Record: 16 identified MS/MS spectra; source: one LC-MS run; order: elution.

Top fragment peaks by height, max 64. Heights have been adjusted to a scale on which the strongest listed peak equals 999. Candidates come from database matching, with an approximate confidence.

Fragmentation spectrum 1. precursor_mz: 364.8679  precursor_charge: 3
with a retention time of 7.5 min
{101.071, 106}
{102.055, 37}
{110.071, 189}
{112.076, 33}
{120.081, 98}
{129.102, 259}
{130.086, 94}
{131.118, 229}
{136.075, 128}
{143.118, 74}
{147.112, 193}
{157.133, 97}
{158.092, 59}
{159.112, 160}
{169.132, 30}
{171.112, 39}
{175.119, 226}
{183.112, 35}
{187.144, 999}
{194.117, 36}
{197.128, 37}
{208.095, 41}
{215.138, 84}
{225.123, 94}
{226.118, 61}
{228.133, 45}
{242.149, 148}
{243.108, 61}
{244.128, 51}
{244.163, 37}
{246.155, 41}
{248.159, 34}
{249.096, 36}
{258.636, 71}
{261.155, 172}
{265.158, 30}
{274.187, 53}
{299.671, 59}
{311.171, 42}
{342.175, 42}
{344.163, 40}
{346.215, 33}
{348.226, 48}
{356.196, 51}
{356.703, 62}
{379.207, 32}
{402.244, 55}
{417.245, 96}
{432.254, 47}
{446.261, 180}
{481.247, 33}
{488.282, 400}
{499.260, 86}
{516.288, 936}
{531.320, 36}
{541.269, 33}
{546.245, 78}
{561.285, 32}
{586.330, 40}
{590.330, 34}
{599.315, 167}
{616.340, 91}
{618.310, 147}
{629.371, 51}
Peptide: IQHQGPGTVR
ID confidence: 90%
Alternative assignments: n/a
Modifications: none
Error: -1.6 ppm
Matched intensity: 15%
Fragment annotation: imm(Q) = 101.071, imm(H) = 110.071, y1-17 = 158.092, y1 = 175.119, b2-17 = 225.123, b2 = 242.149, y5^2 = 265.158, y2 = 274.187, b3 = 379.207, y4 = 432.254, y9-18^2 = 481.247, y6 = 586.330

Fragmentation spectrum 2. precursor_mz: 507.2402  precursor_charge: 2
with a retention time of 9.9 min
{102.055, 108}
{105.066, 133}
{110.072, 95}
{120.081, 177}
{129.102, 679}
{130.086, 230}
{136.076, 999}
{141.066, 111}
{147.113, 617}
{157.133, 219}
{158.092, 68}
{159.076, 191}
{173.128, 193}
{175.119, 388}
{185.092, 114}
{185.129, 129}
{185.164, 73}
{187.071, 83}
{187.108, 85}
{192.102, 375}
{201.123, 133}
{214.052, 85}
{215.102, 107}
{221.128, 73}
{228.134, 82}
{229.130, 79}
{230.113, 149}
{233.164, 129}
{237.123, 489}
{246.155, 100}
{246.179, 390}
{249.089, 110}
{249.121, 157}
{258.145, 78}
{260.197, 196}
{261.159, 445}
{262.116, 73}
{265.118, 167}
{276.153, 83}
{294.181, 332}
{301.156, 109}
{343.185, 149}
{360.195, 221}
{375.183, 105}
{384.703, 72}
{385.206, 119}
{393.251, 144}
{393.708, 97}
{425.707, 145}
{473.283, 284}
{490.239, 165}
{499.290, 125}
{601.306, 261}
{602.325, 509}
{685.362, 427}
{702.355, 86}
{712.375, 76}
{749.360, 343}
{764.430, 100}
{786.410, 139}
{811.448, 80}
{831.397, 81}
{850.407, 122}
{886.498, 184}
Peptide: YTM(ox)EINAR
ID confidence: 99%
Alternative assignments: n/a
Modifications: oxidation on M3
Error: +1.1 ppm
Matched intensity: 39%
Fragment annotation: imm(E) = 102.055, imm(Y) = 136.076, y1-17 = 158.092, y1 = 175.119, y2-17 = 229.130, a2 = 237.123, y2 = 246.155, b2 = 265.118, y6-64^2 = 343.185, y3 = 360.195, y6^2 = 375.183, y7-64^2 = 393.708, y7^2 = 425.707, y4 = 473.283, y5 = 602.325, y6-64 = 685.362, y6 = 749.360, y7-64 = 786.410, y7 = 850.407

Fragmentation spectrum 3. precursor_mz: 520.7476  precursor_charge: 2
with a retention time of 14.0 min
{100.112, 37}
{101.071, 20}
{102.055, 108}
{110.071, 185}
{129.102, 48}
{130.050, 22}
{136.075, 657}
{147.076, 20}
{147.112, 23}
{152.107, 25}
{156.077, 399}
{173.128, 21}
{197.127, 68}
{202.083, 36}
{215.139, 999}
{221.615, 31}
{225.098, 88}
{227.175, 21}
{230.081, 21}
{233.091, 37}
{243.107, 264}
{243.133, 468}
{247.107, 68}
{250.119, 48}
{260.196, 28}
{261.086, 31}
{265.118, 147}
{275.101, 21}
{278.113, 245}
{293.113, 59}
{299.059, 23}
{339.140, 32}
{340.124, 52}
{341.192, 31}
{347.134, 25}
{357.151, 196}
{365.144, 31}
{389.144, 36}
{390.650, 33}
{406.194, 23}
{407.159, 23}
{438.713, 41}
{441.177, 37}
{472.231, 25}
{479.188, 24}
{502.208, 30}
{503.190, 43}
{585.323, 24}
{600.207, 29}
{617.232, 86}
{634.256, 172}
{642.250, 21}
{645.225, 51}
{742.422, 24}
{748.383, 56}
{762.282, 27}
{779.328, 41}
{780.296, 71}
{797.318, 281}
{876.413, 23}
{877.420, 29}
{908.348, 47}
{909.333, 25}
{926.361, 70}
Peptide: YEYIMHGK
ID confidence: 99%
Alternative assignments: n/a
Modifications: none
Error: +0.9 ppm
Matched intensity: 24%
Fragment annotation: imm(E) = 102.055, imm(H) = 110.071, y1-18 = 129.102, imm(Y) = 136.075, y1 = 147.112, a2 = 265.118, b2-18 = 275.101, b2 = 293.113, y3 = 341.192, internal EYI = 406.194, y4 = 472.231, y5 = 585.323, y6 = 748.383, y7 = 877.420

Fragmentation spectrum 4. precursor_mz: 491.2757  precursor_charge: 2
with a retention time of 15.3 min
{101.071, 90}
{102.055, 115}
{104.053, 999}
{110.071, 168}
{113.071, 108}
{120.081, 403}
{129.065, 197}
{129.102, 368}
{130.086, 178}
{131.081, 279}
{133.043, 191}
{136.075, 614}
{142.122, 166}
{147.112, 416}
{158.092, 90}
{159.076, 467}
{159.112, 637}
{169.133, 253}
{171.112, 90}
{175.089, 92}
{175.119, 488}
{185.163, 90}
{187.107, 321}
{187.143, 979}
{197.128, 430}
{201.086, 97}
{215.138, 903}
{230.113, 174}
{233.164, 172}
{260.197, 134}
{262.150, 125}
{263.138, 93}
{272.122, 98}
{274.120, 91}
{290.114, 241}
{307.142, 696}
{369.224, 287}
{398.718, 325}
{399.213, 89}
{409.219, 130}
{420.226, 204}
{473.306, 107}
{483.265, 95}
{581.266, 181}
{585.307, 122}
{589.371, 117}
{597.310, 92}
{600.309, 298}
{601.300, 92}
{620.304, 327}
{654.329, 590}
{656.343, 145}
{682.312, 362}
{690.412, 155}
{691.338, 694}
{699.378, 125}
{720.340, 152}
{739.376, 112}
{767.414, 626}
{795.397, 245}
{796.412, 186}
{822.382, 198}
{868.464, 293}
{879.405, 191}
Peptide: ITLGNNPPR
ID confidence: 99%
Alternative assignments: n/a
Modifications: none
Error: -3.5 ppm
Matched intensity: 28%
Fragment annotation: y1-17 = 158.092, y1 = 175.119, a2 = 187.143, b2-18 = 197.128, b2 = 215.138, y3 = 369.224, y4 = 483.265, y5 = 597.310, y6 = 654.329, y7 = 767.414, y8 = 868.464
Probable co-eluting peptide: TGMAEALC(cam)K, 2+, precursor 490.73. Ions: y1 = 147.112, b2 = 159.076, b3 = 290.114, y2 = 307.142, y3 = 420.226, y5 = 620.304, y6 = 691.338, y7 = 822.382, y8 = 879.405

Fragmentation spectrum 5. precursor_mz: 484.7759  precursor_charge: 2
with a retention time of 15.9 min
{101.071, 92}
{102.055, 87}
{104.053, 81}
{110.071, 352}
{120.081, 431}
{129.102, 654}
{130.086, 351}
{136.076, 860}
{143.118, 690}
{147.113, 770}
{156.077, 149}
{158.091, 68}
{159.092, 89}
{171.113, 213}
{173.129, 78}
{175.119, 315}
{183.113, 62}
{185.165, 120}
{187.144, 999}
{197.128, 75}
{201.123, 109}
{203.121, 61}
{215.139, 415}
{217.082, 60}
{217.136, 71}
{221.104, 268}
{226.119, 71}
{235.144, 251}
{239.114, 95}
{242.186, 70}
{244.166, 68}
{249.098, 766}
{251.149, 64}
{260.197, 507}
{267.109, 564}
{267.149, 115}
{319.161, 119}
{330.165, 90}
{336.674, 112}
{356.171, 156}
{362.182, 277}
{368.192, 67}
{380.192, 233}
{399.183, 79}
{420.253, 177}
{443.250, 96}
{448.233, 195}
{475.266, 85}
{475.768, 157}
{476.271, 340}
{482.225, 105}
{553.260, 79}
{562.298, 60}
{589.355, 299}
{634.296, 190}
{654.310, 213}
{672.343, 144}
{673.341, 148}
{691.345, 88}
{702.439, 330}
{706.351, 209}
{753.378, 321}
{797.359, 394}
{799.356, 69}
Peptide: EHIISELK
ID confidence: 99%
Alternative assignments: n/a
Modifications: none
Error: +3.5 ppm
Matched intensity: 43%
Fragment annotation: a1 = 102.055, imm(H) = 110.071, y1-18 = 129.102, y1-17 = 130.086, y1 = 147.113, a2 = 239.114, y2-18 = 242.186, b2-18 = 249.098, y2 = 260.197, b2 = 267.109, internal ISE = 330.165, b3-18 = 362.182, b3 = 380.192, y7^2 = 420.253, internal IISE = 443.250, b4-18 = 475.266, precursor-18^2 = 475.768, y4 = 476.271, b5-18 = 562.298, y5 = 589.355, b6-18 = 691.345, y6 = 702.439

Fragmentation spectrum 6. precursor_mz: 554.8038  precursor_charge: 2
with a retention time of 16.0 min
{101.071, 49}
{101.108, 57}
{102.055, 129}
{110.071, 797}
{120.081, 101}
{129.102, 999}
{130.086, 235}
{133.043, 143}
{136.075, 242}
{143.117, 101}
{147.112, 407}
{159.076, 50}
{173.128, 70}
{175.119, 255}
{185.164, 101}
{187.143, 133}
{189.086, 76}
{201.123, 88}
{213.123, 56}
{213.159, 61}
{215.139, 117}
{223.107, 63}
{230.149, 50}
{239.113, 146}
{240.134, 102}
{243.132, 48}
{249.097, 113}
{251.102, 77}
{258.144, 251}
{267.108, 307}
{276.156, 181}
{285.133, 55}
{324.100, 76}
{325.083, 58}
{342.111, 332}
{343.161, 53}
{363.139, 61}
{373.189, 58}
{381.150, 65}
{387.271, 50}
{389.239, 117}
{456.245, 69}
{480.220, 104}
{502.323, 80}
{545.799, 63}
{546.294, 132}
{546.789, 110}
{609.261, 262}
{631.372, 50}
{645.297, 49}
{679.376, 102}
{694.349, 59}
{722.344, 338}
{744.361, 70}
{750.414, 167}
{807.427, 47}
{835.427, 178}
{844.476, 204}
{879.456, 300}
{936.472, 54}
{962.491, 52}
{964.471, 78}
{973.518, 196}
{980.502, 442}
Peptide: KTEAYELVR
ID confidence: 99%
Alternative assignments: n/a
Modifications: none
Error: +0.6 ppm
Matched intensity: 22%
Fragment annotation: a1 = 101.108, imm(E) = 102.055, imm(Y) = 136.075, y1 = 175.119, b2-17 = 213.123, b2 = 230.149, y3 = 387.271, precursor-18^2 = 545.799, precursor-17^2 = 546.294, y5 = 679.376, y6 = 750.414, y7 = 879.456, y8-18 = 962.491, y8 = 980.502

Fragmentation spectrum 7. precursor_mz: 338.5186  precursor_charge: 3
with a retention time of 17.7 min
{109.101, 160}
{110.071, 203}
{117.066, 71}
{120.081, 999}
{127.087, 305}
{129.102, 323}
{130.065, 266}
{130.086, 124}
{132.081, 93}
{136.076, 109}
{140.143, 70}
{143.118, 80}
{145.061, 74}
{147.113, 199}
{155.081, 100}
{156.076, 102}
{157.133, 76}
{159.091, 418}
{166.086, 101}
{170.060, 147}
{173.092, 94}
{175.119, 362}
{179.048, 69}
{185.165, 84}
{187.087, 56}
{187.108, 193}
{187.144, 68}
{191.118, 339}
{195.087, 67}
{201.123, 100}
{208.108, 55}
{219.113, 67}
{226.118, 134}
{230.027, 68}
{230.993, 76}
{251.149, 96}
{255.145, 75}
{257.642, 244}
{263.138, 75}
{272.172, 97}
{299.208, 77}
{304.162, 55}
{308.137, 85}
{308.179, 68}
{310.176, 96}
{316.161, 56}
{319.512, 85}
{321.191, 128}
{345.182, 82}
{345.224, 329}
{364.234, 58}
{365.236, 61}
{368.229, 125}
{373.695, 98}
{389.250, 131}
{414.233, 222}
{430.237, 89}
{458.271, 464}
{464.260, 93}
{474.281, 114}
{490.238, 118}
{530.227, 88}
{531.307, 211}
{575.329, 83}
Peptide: GPLGHIEYK
ID confidence: 99%
Alternative assignments: n/a
Modifications: none
Error: -0.2 ppm
Matched intensity: 20%
Fragment annotation: imm(H) = 110.071, a2 = 127.087, y1-18 = 129.102, y1-17 = 130.086, imm(Y) = 136.076, y1 = 147.113, b2 = 155.081, y2 = 310.176, y8^3 = 319.512, y5^2 = 345.182, y6^2 = 373.695, y7^2 = 430.237, b6 = 575.329

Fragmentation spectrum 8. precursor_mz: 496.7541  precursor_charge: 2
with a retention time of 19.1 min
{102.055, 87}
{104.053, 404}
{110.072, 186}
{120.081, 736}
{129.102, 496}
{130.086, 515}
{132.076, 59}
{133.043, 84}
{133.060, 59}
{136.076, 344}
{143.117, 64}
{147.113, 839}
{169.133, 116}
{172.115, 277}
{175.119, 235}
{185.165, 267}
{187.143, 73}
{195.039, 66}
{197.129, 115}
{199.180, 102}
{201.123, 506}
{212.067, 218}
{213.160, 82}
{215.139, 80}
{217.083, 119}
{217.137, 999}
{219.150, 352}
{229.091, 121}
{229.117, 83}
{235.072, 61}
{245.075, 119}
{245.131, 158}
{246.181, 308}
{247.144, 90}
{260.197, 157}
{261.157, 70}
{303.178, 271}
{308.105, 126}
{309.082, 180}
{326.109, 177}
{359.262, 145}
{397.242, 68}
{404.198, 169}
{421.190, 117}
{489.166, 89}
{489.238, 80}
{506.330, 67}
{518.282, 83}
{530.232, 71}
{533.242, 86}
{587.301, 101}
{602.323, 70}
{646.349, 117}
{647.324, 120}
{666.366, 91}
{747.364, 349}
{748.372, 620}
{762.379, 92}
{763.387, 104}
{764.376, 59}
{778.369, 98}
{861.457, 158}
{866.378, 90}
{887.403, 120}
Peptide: MLTEEELK
ID confidence: 99%
Alternative assignments: n/a
Modifications: none
Error: +4.1 ppm
Matched intensity: 37%
Fragment annotation: imm(E) = 102.055, imm(M) = 104.053, y1-18 = 129.102, y1-17 = 130.086, y1 = 147.113, a2 = 217.137, b2 = 245.131, y2 = 260.197, y4 = 518.282, y5 = 647.324, y6 = 748.372, y7 = 861.457

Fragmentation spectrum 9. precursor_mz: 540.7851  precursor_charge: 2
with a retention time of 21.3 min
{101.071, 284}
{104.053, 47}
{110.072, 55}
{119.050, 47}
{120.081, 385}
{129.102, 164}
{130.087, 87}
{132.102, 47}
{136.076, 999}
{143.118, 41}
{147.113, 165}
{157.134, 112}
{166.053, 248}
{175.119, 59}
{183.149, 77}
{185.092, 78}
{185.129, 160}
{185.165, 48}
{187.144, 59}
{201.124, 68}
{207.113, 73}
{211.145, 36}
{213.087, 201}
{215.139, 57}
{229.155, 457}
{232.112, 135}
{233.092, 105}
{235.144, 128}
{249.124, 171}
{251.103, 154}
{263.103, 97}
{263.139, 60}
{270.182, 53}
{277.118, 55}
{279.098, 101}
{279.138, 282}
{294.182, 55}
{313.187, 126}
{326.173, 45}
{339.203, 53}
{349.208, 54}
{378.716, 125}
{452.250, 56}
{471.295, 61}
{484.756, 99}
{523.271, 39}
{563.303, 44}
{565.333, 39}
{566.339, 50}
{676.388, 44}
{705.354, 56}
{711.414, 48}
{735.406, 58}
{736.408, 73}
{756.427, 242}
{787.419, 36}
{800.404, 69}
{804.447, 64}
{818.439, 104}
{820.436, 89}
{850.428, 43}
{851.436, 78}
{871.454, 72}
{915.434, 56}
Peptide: FEQLDVTTK
ID confidence: 90%
Alternative assignments: n/a
Modifications: none
Error: +5.3 ppm
Matched intensity: 21%
Fragment annotation: imm(Q) = 101.071, imm(F) = 120.081, y1-18 = 129.102, y1-17 = 130.087, y1 = 147.113, a2 = 249.124, b2 = 277.118, y3 = 349.208, y5 = 563.303, y6 = 676.388, y7-17 = 787.419, y7 = 804.447

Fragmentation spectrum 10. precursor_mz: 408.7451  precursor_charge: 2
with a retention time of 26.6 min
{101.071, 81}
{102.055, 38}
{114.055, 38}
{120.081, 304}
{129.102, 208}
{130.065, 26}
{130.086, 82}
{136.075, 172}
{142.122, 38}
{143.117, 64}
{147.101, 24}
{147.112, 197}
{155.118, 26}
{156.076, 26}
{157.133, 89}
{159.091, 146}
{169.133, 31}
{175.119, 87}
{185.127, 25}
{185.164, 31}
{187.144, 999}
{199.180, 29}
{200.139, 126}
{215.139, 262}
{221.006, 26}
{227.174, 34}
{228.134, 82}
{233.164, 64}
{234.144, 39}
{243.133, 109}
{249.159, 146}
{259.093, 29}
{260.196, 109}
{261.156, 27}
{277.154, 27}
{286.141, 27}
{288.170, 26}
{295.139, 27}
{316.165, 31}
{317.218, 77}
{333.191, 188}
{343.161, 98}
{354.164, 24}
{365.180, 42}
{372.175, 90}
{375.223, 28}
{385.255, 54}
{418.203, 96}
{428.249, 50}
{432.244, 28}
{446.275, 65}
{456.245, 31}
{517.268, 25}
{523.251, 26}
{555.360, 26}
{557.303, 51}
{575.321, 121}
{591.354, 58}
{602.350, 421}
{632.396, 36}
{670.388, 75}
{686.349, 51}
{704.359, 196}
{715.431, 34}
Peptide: TIGLDGLK
ID confidence: 99%
Alternative assignments: n/a
Modifications: none
Error: +0.5 ppm
Matched intensity: 43%
Fragment annotation: y1-18 = 129.102, y1-17 = 130.086, y1 = 147.112, a2 = 187.144, b2 = 215.139, y2 = 260.196, internal GLD = 286.141, y3 = 317.218, internal GLDG = 343.161, y4 = 432.244, y6 = 602.350, y7 = 715.431

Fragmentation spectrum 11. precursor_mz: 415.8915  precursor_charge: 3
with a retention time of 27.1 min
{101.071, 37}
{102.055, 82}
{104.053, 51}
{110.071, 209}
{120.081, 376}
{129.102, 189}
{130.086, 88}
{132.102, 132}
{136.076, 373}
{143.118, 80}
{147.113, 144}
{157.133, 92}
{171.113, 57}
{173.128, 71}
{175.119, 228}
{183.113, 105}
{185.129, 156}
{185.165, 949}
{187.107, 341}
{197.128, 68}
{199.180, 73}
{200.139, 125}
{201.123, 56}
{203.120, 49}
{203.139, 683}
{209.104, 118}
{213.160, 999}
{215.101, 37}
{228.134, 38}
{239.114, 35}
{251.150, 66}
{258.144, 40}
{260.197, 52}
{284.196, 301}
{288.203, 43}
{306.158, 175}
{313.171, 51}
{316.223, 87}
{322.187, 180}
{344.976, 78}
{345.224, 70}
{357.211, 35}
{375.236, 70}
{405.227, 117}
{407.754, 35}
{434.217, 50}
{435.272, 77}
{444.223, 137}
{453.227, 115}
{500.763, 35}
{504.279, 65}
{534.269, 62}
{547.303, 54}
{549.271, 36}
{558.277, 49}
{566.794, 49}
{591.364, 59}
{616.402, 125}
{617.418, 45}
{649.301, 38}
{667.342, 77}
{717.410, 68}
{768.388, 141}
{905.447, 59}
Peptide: INLHTYESLR
ID confidence: 99%
Alternative assignments: n/a
Modifications: none
Error: +1.1 ppm
Matched intensity: 22%
Fragment annotation: imm(E) = 102.055, imm(H) = 110.071, imm(Y) = 136.076, y1 = 175.119, a2 = 200.139, b2 = 228.134, y2 = 288.203, y3 = 375.236, y7-18^2 = 444.223, y7^2 = 453.227, y8-18^2 = 500.763, y4 = 504.279, y9-17^2 = 558.277, y9^2 = 566.794, y5 = 667.342, y6 = 768.388, y7 = 905.447
Probable co-eluting peptide: LGLIVC(cam)R, 2+, precursor 415.75. Ions: b2 = 171.113, b3 = 284.196, y3 = 434.217, y4 = 547.303, y6 = 717.410

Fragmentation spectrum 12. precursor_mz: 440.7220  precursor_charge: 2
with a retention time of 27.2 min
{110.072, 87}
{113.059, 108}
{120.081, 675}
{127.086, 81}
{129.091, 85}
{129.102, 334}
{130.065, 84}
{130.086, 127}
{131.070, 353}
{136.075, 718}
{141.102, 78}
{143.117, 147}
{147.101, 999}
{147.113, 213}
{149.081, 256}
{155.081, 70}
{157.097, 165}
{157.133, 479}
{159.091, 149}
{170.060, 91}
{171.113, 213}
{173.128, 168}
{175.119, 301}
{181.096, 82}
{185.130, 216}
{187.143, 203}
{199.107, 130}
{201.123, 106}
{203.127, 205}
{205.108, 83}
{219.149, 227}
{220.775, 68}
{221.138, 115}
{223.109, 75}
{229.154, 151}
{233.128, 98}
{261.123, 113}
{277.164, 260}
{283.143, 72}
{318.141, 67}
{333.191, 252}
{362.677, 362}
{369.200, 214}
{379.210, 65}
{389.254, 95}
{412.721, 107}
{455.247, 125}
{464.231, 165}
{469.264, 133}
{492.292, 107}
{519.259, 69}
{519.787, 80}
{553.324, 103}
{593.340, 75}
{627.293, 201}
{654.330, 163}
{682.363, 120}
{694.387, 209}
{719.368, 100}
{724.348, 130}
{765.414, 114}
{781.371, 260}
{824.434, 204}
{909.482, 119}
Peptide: VGPYMWK
ID confidence: 99%
Alternative assignments: n/a
Modifications: none
Error: -2.1 ppm
Matched intensity: 26%
Fragment annotation: a2 = 129.102, y1-17 = 130.086, imm(Y) = 136.075, y1 = 147.113, b2 = 157.097, imm(W) = 159.091, y2 = 333.191, y5^2 = 362.677, y3 = 464.231, y4 = 627.293, y5 = 724.348, y6 = 781.371

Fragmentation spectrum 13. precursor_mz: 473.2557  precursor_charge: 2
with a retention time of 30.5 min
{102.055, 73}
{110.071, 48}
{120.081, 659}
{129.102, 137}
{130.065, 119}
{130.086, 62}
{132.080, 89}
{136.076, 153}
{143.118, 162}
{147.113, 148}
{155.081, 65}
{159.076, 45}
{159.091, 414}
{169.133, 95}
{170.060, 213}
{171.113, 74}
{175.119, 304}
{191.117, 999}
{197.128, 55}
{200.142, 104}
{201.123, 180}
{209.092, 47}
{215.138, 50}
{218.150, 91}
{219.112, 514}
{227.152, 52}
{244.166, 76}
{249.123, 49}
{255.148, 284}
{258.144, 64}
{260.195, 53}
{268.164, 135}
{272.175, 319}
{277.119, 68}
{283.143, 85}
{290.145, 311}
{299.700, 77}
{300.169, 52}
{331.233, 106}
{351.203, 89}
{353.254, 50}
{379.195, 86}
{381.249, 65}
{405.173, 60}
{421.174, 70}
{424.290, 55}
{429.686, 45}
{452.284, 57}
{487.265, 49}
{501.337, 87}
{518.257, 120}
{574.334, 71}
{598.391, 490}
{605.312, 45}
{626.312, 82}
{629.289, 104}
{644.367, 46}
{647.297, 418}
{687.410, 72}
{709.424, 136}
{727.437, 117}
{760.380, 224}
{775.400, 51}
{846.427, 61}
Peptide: VADVDWIK
ID confidence: 85%
Alternative assignments: something else (confidence 15%)
Modifications: none
Error: +0.1 ppm
Matched intensity: 14%
Fragment annotation: y1-18 = 129.102, y1-17 = 130.086, a2 = 143.118, y1 = 147.113, imm(W) = 159.091, b2 = 171.113, a3 = 258.144, y2 = 260.195, y6-18^2 = 379.195, y6 = 775.400, y7 = 846.427
Probable co-eluting peptide: WLELDDR, 2+, precursor 473.74. Ions: y1 = 175.119, y2 = 290.145, b2 = 300.169, y3 = 405.173, y4 = 518.257, y5 = 647.297, y6 = 760.380

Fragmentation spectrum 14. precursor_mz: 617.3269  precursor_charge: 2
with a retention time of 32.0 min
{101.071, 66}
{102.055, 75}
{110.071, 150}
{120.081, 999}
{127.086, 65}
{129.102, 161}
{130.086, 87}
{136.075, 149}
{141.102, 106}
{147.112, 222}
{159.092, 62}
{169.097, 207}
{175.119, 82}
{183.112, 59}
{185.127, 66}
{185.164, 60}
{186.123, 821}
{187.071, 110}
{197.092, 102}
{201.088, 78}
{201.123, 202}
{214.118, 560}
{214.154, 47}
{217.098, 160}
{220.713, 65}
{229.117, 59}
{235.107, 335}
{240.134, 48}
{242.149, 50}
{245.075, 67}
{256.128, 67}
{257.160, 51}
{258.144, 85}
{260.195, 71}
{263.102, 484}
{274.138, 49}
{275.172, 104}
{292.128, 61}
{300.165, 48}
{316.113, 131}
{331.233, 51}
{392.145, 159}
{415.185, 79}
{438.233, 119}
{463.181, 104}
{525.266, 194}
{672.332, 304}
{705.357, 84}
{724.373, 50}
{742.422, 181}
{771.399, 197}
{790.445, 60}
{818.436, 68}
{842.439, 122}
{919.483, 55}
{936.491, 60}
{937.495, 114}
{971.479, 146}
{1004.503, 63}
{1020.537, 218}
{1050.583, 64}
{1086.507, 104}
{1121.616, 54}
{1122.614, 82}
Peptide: NVTENTLMAIK
ID confidence: 99%
Alternative assignments: n/a
Modifications: none
Error: -3.4 ppm
Matched intensity: 27%
Fragment annotation: imm(E) = 102.055, y1-18 = 129.102, y1-17 = 130.086, y1 = 147.112, a2 = 186.123, b2-17 = 197.092, b2 = 214.118, y2 = 260.195, y3 = 331.233, y7 = 790.445, y8 = 919.483, y9 = 1020.537
Probable co-eluting peptide: FDEAVFSYQK, 2+, precursor 617.29. Ions: b2 = 263.102, y2 = 275.172, b3 = 392.145, y3 = 438.233, b4 = 463.181, y4 = 525.266, y5 = 672.332, y6 = 771.399, y7 = 842.439, y8 = 971.479, y9 = 1086.507

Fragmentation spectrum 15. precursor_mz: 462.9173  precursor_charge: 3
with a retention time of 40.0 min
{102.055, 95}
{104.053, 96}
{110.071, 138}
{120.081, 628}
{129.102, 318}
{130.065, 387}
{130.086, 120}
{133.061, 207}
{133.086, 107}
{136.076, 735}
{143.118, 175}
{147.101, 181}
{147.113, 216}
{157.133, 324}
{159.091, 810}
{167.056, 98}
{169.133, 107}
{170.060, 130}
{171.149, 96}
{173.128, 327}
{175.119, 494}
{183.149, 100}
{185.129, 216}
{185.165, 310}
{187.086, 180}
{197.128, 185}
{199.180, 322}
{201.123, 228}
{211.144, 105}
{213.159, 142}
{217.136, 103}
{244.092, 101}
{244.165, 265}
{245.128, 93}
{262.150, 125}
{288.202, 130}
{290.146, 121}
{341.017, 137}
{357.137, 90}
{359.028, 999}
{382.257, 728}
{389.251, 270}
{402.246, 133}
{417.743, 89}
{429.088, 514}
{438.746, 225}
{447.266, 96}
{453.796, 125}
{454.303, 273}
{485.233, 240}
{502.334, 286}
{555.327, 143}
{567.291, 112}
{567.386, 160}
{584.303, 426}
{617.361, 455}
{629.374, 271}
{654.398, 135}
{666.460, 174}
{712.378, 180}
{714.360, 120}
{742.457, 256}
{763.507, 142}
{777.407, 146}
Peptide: KPGSDVWDLTLR
ID confidence: 99%
Alternative assignments: n/a
Modifications: none
Error: -0.2 ppm
Matched intensity: 21%
Fragment annotation: b3-18^2 = 133.086, imm(W) = 159.091, y1 = 175.119, y2 = 288.202, internal PGSD = 357.137, y3 = 389.251, b5 = 485.233, y4 = 502.334, b6 = 584.303, y5 = 617.361

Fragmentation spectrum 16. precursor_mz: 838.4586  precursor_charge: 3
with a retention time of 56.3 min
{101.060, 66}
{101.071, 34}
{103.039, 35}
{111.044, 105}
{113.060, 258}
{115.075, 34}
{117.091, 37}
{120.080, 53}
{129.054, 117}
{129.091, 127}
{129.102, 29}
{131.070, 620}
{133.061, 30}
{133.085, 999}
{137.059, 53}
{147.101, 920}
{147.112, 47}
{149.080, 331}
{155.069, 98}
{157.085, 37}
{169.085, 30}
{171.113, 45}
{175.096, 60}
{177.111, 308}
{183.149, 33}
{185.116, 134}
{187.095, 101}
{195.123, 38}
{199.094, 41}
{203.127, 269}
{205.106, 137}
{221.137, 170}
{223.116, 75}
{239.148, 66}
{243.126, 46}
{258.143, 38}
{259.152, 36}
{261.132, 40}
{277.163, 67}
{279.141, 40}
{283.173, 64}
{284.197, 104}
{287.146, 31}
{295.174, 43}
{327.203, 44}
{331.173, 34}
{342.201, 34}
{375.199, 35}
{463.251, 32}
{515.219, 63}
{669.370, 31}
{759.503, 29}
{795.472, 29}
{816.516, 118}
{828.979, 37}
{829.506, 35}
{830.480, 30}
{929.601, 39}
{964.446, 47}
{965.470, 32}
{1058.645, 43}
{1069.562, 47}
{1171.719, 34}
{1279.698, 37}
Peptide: ASQNNPFVQEQVLELGALTTLIK
ID confidence: 90%
Alternative assignments: n/a
Modifications: none
Error: +0.1 ppm
Matched intensity: 7%
Fragment annotation: imm(Q) = 101.071, imm(F) = 120.080, y1-18 = 129.102, y1 = 147.112, b5 = 515.219, y7 = 759.503, y8 = 816.516, y9 = 929.601, y10 = 1058.645, y11 = 1171.719

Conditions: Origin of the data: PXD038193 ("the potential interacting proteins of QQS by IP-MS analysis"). Derived from Arabidopsis thaliana. Experimental condition: material: anthers; time: flower stage 12-15; genotype: QQS overexpression (35S:QQS-GFP); extract: anti-GFP immunoprecipitation. The digesting enzyme was trypsin. Acquisition: HCD on LTQ.